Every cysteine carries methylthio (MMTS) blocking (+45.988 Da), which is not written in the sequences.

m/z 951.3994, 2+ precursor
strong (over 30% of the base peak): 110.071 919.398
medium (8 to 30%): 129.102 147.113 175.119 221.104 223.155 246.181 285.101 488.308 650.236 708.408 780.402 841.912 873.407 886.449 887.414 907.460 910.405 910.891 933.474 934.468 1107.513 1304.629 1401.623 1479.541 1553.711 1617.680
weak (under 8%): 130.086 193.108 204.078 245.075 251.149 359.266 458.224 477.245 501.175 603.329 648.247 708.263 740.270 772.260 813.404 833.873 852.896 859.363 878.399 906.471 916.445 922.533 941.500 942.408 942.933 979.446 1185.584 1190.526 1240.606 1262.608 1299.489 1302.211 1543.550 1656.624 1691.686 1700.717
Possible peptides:
1) HM(+15.99)SEFM(+15.99)QCNLDELVK [secure, 99%]
Modified residues: oxidation on M2 and oxidation on M6 | Formula: C78H124N20O27S4 | Calculated mass: 1900.7828 Da | Matched intensity: 50% | Backbone bonds with an ion: 10 of 14 | Source protein: Proteasome subunit alpha type-1 (Psma1, P18420) | Residues: 175-189 | Species: Rattus norvegicus | Neutral mass: 1900.784 Da
Fragment ions:
mz,ion
147.113,y1
246.181,y2
359.266,y3
488.308,y4
603.329,y5
979.446,y8
1107.513,y9
1401.623,y11
1617.680,y13
285.101,b2
501.175,b4
648.247,b5
650.236,b10^2
1543.550,b12
772.260,b12^2
1656.624,b13
129.102,y1-H2O
130.086,y1-NH3
221.104,b2-CH4SO
1479.541,b12-CH4SO
1691.686,b14-CH4SO
919.398,precursor-CH4SO^2
942.408,precursor-H2O^2
110.071,imm. H

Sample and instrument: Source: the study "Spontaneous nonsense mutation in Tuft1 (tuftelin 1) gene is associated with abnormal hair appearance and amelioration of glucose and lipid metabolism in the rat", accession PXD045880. Material from Rattus norvegicus was analysed. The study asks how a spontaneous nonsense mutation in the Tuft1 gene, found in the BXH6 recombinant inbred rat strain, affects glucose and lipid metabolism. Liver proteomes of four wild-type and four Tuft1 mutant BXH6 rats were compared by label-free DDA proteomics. Recorded for this sample: strain: BXH6 recombinant inbred; material: liver; genotype: Tuft1 nonsense mutant. The sample was digested using trypsin. Spectra were recorded on Orbitrap Exploris 480 using HCD fragmentation.